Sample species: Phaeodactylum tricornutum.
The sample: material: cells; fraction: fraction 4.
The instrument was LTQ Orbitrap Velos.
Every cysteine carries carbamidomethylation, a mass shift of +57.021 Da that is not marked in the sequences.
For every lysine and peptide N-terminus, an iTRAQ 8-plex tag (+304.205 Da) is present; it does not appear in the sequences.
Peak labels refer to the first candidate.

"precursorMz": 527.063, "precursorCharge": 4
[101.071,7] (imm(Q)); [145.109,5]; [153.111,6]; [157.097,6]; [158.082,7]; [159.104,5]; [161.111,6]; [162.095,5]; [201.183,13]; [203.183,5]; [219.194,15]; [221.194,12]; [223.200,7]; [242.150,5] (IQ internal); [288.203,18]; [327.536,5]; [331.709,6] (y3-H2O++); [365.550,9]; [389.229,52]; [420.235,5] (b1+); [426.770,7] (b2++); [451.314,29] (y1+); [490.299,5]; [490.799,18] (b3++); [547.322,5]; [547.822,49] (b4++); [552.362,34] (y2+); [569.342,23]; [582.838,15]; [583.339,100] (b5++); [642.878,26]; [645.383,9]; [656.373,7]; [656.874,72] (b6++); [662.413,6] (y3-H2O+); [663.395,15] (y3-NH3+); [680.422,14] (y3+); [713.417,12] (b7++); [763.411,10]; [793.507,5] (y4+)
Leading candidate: DKQNAFIQTK
ID confidence: very high, 99%
Other candidates: n/a
Modifications: only the fixed ones | Formula: C73[13C]21H157N24[15N]3O26 | Explained intensity: 58%